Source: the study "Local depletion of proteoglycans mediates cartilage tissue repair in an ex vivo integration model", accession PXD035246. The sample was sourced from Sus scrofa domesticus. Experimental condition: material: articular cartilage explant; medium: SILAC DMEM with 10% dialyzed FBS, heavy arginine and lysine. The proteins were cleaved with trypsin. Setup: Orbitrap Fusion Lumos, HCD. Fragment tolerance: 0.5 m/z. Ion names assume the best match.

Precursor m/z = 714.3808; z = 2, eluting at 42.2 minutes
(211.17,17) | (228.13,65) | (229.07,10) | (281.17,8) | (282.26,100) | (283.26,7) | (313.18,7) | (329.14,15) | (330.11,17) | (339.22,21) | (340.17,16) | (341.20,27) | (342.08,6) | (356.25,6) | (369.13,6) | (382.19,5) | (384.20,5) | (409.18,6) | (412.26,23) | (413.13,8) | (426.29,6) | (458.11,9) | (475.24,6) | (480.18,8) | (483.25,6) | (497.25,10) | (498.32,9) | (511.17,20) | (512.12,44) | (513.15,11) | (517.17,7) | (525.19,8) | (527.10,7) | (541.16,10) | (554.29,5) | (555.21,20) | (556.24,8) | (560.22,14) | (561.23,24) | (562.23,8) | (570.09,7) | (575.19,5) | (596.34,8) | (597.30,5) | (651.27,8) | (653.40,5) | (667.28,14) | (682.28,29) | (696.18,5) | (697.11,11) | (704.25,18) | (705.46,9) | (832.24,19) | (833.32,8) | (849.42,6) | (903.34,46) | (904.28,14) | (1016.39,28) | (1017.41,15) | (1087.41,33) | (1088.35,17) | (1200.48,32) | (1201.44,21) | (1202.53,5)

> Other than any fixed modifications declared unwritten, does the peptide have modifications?
Yes, the following: a heavy SILAC label on R13.

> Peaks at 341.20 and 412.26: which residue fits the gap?
With a residue mass of 71.04, alanine (A) matches the gap of 71.06.

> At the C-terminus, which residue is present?
Arginine (R)

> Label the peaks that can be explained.
282.26  y(2)
541.16  y(5)
704.25  y(6)
832.24  y(7)
903.34  y(8)
1016.39  y(9)
1087.41  y(10)
1200.48  y(11)
228.13  b(2)
341.20  b(3)
412.26  b(4)
525.19  b(5)
596.34  b(6)
211.17  b(2)-NH3
313.18  a(3)
384.20  a(4)
497.25  a(5)
413.13  b(4) M+1
833.32  y(7) M+1
904.28  y(8) M+1
1017.41  y(9) M+1
1088.35  y(10) M+1
1201.44  y(11) M+1

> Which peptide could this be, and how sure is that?
VQIALAQYSGDPR[+10.0083] (prob. 99%)

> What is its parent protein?
Collagen alpha-1(XII) chain (COL12A1, A0A4X1UX90), residues 1237 to 1249 (shared; other genes: 1).

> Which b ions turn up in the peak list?
b2, b3, b4, b5 and b6.

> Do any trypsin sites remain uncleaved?
No site was missed.